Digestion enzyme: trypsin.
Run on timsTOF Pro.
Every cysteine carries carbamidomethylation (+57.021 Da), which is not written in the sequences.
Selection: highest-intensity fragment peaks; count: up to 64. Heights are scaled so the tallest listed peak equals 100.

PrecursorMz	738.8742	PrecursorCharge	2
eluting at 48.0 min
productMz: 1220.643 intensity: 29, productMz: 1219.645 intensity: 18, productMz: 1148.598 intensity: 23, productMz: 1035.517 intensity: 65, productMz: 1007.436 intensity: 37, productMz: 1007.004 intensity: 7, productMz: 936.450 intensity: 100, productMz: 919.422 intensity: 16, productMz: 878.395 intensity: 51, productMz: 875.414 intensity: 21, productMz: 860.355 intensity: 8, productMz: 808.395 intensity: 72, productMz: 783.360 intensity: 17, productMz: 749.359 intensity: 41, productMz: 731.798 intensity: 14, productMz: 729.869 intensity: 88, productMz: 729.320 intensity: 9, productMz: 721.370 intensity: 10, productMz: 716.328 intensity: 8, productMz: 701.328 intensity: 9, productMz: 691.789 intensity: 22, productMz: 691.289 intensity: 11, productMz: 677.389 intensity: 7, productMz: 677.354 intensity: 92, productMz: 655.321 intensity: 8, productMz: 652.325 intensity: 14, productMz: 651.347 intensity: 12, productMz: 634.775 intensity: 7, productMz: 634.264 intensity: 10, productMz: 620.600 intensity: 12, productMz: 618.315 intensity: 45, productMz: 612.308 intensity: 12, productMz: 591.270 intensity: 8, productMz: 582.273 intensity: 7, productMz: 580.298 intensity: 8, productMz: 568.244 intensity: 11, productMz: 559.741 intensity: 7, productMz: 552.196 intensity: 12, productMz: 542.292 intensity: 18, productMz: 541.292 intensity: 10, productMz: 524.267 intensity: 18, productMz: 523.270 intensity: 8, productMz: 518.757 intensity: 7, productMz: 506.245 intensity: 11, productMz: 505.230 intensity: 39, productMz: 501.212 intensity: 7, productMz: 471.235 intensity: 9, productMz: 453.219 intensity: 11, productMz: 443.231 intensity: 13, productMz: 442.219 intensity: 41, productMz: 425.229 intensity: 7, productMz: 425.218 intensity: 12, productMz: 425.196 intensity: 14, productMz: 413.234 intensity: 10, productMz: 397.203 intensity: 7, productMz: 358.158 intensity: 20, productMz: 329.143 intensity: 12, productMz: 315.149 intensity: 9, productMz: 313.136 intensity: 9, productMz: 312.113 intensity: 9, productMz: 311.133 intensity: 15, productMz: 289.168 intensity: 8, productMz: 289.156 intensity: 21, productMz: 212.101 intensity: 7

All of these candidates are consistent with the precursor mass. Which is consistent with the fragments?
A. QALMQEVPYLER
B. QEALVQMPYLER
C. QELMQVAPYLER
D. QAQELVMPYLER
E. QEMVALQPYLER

Choice B (QEALVQMPYLER).

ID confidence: 99%
Peak assignments:
311.133: b(3)-H2O
312.113: b(3)-NH3
329.143: b(3)
413.234: internal EALV
425.196: b(4)-NH3
524.267: b(5)-NH3
541.292: b(5)
580.298: y(4)
652.325: b(6)-NH3
677.354: y(5)
729.869: prec-H2O 2+
783.360: b(7)-NH3
808.395: y(6)
919.422: y(7)-NH3
936.450: y(7)
1035.517: y(8)
1148.598: y(9)
1219.645: y(10)